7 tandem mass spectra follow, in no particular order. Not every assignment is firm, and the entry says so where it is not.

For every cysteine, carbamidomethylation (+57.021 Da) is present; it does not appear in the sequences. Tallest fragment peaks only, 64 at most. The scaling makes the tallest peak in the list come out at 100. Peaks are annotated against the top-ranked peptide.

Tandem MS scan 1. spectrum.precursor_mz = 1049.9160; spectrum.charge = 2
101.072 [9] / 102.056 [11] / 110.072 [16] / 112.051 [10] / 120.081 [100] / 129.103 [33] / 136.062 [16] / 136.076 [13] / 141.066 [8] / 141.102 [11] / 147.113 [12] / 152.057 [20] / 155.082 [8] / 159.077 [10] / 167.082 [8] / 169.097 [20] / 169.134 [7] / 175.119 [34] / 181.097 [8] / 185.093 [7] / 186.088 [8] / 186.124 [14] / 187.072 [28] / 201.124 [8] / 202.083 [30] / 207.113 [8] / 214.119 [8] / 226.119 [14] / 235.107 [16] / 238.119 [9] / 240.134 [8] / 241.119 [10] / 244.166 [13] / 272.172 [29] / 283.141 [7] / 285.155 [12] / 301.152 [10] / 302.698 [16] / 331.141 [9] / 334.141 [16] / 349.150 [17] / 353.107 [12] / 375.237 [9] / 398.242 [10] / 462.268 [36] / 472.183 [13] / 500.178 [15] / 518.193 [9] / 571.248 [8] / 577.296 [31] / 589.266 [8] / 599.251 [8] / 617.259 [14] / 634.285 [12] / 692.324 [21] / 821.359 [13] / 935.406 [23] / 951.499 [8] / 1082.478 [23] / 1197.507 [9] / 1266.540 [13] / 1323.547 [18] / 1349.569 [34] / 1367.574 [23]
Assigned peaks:
375.237 y3
462.268 y4
577.296 y5
692.324 y6
821.359 y7
935.406 y8
1082.478 y9
1197.507 y10
599.251 y10^2+
187.072 b2
334.141 b3
634.285 b6
1367.574 y12-H3PO4
518.193 b5-NH3
617.259 b6-NH3
159.077 a2
283.141 int. SNV-H2O
301.152 int. SNV
331.141 int. FSN-H2O
349.150 int. FSN
102.056 imm(E)
120.081 imm(F)
Proposed peptide: GEFSNVTS(+79.97)DFNEDDSTRV
Match confidence: fairly confident, 90%
Lower-ranked matches: GEFSNVT(+79.97)SDFNEDDSTRV [doubtful, 5%]
Too few site-determining ions to place the modification firmly.

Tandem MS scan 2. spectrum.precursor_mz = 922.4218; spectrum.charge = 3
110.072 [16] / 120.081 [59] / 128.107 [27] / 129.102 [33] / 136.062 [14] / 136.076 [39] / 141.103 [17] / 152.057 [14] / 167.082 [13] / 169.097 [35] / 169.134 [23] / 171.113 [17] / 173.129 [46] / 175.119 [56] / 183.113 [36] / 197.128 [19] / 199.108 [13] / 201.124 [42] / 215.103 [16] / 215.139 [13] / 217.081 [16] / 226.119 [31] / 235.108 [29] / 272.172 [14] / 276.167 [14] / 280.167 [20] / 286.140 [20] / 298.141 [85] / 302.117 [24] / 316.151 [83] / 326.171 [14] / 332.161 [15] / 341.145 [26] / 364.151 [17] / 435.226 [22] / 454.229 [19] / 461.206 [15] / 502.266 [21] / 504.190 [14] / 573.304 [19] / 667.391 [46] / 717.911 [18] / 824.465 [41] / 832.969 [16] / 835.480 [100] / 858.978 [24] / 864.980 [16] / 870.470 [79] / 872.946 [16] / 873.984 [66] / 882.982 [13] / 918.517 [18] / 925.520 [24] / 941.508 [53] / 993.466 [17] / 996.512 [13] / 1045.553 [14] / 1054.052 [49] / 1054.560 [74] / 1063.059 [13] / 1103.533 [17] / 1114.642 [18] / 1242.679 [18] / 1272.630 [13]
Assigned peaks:
175.119 y1
272.172 y2
667.391 y6
835.480 y8
201.124 b2
316.151 b3
918.517 y9-H3PO4
1114.642 y11-H3PO4
183.113 b2-H2O
298.141 b3-H2O
173.129 a2
364.151 int. TDF
461.206 int. TDFP
120.081 imm(F)
Proposed peptide: VTDFPTEDDRPS(+79.97)LPVT(+79.97)PAPIQGPR
Match confidence: tentative, 60%
Lower-ranked matches: VTDFPT(+79.97)EDDRPSLPVT(+79.97)PAPIQGPR [doubtful, 25%]
Too few site-determining ions to place the modification firmly.

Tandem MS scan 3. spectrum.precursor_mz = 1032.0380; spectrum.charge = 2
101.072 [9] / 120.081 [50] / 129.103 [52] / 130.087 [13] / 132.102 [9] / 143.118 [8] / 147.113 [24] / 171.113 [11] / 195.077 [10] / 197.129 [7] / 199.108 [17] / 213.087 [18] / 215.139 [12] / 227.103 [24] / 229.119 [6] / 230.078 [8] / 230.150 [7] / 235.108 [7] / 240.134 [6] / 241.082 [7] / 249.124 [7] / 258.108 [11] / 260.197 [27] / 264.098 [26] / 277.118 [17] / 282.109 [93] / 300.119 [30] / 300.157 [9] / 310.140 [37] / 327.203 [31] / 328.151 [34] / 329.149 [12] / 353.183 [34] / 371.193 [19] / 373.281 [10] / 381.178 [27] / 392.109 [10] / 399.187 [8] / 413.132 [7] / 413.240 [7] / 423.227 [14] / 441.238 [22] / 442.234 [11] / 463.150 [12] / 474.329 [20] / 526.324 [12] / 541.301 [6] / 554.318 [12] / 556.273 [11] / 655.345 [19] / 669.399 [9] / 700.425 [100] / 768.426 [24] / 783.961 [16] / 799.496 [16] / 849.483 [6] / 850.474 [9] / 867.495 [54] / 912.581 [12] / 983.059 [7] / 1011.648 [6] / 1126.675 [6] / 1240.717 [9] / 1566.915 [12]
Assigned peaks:
147.113 y1
260.197 y2
373.281 y3
474.329 y4
700.425 y6
799.496 y7
912.581 y8
1011.648 y9
1126.675 y10
1240.717 y11
1566.915 y14
783.961 y14^2+
129.103 y1-H2O
130.087 y1-NH3
213.087 b2-H3PO4
300.119 b3-H3PO4
399.187 b4-H3PO4
983.059 precursor-H3PO4^2+
310.140 int. PET-H2O
327.203 int. PTK
328.151 int. PET
329.149 int. NDV
441.238 int. PETL
442.234 int. NDVL
554.318 int. PETLL
556.273 int. PTKND
655.345 int. PTKNDV
Proposed peptide: (+42.01)-S(+79.97)TSVPTKNDVLVPETLLK
Match confidence: leaning, 75%
Lower-ranked matches: (+42.01)-STS(+79.97)VPTKNDVLVPETLLK [doubtful, 15%]; (+42.01)-ST(+79.97)SVPTKNDVLVPETLLK [doubtful, 10%]
Too few site-determining ions to place the modification firmly.

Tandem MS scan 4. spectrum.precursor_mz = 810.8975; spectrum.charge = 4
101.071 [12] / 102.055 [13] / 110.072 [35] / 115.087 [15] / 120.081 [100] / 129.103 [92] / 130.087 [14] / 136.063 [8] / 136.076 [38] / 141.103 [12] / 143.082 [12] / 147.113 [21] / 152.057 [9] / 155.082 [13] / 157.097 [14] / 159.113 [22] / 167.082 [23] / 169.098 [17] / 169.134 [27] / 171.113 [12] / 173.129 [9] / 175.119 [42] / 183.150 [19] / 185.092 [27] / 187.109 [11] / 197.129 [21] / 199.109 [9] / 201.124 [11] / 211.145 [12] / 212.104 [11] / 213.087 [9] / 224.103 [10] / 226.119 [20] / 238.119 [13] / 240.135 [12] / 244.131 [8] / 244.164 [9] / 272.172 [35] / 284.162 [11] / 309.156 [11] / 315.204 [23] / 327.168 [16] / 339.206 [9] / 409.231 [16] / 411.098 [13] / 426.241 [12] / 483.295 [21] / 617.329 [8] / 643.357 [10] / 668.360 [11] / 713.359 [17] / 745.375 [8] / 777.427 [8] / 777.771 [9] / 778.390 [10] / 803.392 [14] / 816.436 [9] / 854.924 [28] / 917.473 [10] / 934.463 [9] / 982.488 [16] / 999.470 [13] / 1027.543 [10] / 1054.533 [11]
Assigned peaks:
175.119 y1
272.172 y2
409.231 y3
617.329 y5
745.375 y6
816.436 y7
917.473 y8
1054.533 y9
854.924 y15^2+
982.488 y18^2+
143.082 b2
244.131 b3
934.463 b9
226.119 b3-H2O
327.168 b4-H2O
426.241 b5-H2O
115.087 a2
339.206 int. PLQ
101.071 imm(Q)
110.072 imm(H)
Proposed peptide: AATTVLLS(+79.97)PGAAGSPSAPLQGQMHTAQAHHPR
Match confidence: tentative, 55%
Lower-ranked matches: AATTVLLSPGAAGS(+79.97)PSAPLQGQMHTAQAHHPR [doubtful, 25%]
Too few site-determining ions to place the modification firmly.

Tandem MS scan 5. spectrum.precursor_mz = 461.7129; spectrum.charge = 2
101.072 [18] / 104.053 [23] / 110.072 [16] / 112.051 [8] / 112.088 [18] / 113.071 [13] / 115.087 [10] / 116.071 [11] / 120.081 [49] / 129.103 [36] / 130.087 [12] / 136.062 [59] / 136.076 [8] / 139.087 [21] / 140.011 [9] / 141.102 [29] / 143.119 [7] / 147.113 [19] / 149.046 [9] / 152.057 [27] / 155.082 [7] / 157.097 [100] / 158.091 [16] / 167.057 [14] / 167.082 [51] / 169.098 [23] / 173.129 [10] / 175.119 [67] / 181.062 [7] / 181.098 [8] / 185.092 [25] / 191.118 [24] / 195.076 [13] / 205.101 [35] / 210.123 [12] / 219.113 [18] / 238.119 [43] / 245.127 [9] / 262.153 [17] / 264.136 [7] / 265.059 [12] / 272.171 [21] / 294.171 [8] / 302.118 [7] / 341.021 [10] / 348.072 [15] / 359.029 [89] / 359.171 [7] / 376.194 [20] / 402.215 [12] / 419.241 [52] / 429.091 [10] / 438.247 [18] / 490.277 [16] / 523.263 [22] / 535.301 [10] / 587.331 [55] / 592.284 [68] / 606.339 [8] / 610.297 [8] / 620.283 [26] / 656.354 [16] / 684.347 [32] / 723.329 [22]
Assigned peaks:
175.119 y1
419.241 y3
490.277 y4
587.331 y5
294.171 y5^2+
169.098 b2
158.091 y1-NH3
402.215 y3-NH3
656.354 y6-H3PO4
238.119 b3-H3PO4
141.102 a2
112.088 imm(R-NH3)
120.081 imm(F)
Proposed peptide: APS(+79.97)PAPFR
Match confidence: confident, 99%

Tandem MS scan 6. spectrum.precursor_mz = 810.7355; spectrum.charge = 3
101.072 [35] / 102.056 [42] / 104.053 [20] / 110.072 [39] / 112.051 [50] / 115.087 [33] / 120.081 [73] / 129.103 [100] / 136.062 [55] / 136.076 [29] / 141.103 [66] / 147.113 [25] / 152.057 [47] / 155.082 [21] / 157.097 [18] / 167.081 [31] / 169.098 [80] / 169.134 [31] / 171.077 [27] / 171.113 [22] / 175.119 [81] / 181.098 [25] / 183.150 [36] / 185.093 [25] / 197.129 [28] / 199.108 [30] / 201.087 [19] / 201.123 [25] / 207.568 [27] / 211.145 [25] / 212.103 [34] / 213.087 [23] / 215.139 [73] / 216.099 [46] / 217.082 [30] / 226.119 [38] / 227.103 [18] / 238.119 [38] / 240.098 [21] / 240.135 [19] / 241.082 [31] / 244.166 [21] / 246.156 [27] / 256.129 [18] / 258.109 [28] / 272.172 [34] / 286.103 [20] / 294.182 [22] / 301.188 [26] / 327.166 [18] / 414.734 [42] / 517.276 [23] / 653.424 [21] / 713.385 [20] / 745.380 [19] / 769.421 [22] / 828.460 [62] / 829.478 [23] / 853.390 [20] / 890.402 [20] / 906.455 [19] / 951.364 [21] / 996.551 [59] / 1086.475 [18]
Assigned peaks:
147.113 y1
828.460 y9
414.734 y9^2+
996.551 y11
890.402 b8
129.103 y1-H2O
301.188 a3
102.056 imm(E)
Proposed peptide: KAET(+79.97)PSPVSTPASTPAPEAAAGGKK
Match confidence: doubtful, 20%
Lower-ranked matches: KAETPS(+79.97)PVSTPASTPAPEAAAGGKK [doubtful, 20%]; KAETPSPVSTPAST(+79.97)PAPEAAAGGKK [doubtful, 10%]
Too few site-determining ions to place the modification firmly.

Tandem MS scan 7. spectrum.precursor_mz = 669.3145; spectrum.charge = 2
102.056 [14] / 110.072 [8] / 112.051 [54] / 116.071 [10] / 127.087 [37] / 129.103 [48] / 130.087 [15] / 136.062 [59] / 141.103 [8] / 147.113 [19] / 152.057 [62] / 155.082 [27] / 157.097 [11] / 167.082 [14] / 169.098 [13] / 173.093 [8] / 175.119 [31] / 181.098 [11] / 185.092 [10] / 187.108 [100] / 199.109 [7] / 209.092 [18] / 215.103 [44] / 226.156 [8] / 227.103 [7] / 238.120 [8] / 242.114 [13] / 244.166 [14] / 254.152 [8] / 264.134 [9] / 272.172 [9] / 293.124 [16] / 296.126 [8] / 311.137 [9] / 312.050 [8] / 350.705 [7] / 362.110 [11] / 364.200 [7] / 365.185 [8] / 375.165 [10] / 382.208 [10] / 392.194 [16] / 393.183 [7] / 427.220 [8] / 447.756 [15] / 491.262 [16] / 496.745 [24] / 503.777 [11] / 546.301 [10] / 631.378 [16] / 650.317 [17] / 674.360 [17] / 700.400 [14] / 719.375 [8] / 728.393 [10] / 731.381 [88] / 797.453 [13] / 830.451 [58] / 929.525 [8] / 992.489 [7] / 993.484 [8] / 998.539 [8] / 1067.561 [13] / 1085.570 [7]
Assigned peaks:
175.119 y1
546.301 y6
674.360 y8
731.381 y9
830.451 y10
929.525 y11
155.082 b2
242.114 b3
998.539 y12-H3PO4
1085.570 y13-H3PO4
311.137 b4-H3PO4
127.087 a2
Proposed peptide: GPSS(+79.97)VVGGAGGTGVR
Match confidence: fairly confident, 95%

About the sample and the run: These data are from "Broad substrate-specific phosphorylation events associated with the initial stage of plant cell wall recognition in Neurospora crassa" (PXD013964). Taxon: Neurospora crassa. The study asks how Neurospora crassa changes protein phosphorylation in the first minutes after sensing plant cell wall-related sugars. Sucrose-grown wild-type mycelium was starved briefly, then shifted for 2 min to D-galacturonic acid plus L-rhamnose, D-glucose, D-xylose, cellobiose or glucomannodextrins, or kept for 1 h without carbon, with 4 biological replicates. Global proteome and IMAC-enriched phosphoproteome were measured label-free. Protein cleavage by trypsin. For these measurements the instrument was Q Exactive.